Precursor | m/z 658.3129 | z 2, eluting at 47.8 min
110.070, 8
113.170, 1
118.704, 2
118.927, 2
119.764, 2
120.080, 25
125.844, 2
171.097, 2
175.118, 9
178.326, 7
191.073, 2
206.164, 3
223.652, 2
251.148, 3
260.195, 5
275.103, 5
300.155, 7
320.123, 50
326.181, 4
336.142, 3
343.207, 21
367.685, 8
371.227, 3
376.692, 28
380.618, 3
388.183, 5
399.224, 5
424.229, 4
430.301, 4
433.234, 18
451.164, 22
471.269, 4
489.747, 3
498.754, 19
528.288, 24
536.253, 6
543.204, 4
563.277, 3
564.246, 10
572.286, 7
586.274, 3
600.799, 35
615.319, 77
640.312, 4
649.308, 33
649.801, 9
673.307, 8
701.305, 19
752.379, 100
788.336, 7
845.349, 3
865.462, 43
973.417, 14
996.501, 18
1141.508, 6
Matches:
  DGFMLHSGQPAR (99%)
Mods: none
Molecular formula: C56H86N18O17S
Monoisotopic mass: 1314.6139 Da
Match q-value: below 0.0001
Measured neutral mass: 1314.611 Da
Residues the ladder does not order: P10-A11
Annotation:
110.070 → imm(H)
120.080 → imm(F)
175.118 → y1
251.148 → int(LH)
320.123 → b3
326.181 → y3-NH3
343.207 → y3
367.685 → y7-H2O++
376.692 → y7++
424.229 → y8-H2O++
433.234 → y8++
451.164 → b4
471.269 → y4
489.747 → y9-H2O++
498.754 → y9++
528.288 → y5
536.253 → a5
563.277 → y10-H2O++
564.246 → b5
572.286 → y10++
600.799 → y11++
615.319 → y6
649.308 → precursor-H2O++
649.801 → precursor-NH3++
673.307 → a6
701.305 → b6
752.379 → y7
788.336 → b7
865.462 → y8
973.417 → b9
996.501 → y9
1141.508 → b11

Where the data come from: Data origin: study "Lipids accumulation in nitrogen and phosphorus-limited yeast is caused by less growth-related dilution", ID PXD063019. Species in the dataset: Yarrowia lipolytica and Rhodotorula toruloides. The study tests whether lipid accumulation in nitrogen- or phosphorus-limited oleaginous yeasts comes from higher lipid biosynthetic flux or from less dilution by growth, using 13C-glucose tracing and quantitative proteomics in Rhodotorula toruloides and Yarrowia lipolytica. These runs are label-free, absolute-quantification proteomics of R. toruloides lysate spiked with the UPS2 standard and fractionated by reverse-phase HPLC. Conditions of this sample: strain: IFO0880; material: cells; method: label-free data-dependent acquisition, Orbitrap Fusion Lumos. For digestion, trypsin was used. Fragmentation was done with HCD.